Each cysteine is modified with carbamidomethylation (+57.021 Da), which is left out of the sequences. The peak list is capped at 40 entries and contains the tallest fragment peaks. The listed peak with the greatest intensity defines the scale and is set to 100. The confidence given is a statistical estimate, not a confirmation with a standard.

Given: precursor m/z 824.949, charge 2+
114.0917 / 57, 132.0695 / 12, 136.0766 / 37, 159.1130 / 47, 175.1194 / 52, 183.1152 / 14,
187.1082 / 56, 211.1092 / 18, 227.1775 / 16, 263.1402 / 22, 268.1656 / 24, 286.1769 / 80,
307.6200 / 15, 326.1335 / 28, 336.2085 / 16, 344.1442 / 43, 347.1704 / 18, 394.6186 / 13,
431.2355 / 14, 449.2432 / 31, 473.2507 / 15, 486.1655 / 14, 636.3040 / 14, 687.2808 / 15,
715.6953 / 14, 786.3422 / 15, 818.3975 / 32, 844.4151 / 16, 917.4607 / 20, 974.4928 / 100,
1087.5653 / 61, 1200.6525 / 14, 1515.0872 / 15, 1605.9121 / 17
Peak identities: 136.0766 (imm(Y)) | 159.1130 (a2) | 175.1194 (y1) | 187.1082 (b2) | 227.1775 (internal LL) | 263.1402 (internal VY) | 268.1656 (b3-H2O) | 286.1769 (b3) | 347.1704 (y3) | 431.2355 (b4-H2O) | 449.2432 (b4) | 818.3975 (y8) | 917.4607 (y9) | 974.4928 (y10) | 1087.5653 (y11) | 1200.6525 (y12)
Shortlist: {"SVVYLLGVVTAAEGDR": "99%"}
Modifications: none
Explained intensity: 64%
Bond coverage: 9 of 15
Observed mass: 1647.883 Da
Residues whose order the peaks leave open: S1-V2, V9-E13, G14-D15

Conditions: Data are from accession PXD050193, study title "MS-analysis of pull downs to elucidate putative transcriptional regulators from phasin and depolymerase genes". Species of origin: Cupriavidus necator H16. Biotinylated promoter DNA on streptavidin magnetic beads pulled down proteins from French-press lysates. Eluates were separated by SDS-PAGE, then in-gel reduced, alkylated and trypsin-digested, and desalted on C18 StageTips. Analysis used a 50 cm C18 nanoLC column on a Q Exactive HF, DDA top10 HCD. Sample conditions: strain: Re2058/pCB113 (derived from H16); material: promoter pull-down eluate from crude protein extract; medium: mineral salts medium with canola oil and urea; treatment: promoter DNA pull-down. The enzyme used for digestion was trypsin. Spectra were acquired on Q Exactive HF. Where isotope peaks gave a fragment's charge, it was converted to its singly charged m/z.